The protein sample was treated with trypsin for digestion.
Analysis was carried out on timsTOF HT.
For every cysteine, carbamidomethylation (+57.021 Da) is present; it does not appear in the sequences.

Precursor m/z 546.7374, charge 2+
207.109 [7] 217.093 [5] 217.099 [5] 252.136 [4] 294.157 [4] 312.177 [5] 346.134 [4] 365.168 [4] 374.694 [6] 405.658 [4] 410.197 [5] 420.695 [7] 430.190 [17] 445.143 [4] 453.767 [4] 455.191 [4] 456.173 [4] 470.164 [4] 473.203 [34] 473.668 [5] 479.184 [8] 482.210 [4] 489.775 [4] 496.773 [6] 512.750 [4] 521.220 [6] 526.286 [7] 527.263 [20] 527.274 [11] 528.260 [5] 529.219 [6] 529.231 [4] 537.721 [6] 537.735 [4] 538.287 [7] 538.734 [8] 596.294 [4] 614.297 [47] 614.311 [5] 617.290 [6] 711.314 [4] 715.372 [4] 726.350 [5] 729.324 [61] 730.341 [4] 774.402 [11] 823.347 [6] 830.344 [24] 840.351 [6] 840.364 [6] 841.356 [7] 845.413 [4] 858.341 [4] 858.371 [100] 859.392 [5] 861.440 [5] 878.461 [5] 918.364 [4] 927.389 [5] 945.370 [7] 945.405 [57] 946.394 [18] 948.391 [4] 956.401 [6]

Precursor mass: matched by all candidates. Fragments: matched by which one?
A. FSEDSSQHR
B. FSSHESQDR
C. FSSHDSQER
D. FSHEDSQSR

A, sequence FSEDSSQHR. b and y ions with a match: 10 for A, 4 for B, 4 for C and 4 for D.

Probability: 0.99
Assignments:
858.371,y_7
729.324,y_6
945.405,y_8
614.297,y_5
473.203,y_8++
527.263,y_4
479.184,b_4
841.356,y_7-NH3
207.109,a_2
840.364,y_7-H2O
927.389,y_8-H2O
312.177,y_2
217.099,b_2-H2O
346.134,b_3-H2O
365.168,y_6++
537.735,prec-H2O++
596.294,y_5-H2O
918.364,b_8
711.314,y_6-H2O